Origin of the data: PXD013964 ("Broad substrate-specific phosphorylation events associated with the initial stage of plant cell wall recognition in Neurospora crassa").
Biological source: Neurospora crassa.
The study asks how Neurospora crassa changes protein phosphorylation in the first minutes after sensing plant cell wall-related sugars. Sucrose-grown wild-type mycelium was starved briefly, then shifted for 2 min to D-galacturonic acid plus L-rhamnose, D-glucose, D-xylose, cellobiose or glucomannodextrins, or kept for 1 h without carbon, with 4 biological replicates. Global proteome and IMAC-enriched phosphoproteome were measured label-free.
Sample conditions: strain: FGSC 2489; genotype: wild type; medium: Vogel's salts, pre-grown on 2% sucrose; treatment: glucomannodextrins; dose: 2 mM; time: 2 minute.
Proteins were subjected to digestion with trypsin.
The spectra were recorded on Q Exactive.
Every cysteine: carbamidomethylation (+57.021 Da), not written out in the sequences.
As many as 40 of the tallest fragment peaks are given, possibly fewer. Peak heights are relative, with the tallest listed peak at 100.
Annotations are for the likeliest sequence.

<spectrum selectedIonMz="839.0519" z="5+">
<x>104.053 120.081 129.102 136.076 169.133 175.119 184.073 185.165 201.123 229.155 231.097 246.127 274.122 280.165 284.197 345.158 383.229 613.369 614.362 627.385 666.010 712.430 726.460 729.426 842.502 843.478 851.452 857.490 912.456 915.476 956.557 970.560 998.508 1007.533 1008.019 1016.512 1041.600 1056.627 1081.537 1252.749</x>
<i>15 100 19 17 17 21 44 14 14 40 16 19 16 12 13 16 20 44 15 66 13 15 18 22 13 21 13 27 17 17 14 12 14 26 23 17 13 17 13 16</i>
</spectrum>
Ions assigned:
imm. F: 120.081
y5: 613.369
b19-H2O²⁺: 1007.533
b19-NH3²⁺: 1008.019
y1: 175.119
PTLA internal: 383.229
a2: 246.127
b8: 912.456
b17²⁺: 915.476
b19²⁺: 1016.512
b2: 274.122
ET internal: 231.097
b3: 345.158
imm. M: 104.053
y6: 712.430
TV internal: 201.123
b15²⁺: 851.452
b20-NH3²⁺: 1081.537
LLG internal: 284.197
Peptide: CIAKPENVPETVHLLGATTFVTEVTEPTLALM[Oxidation]VPLLDR
ID confidence: weak, 55%
Lower-ranked matches: CIAKPENVPETVHLLGATTFVTEVTEP[Oxidation]TLALMVPLLDR [very weak, 5%]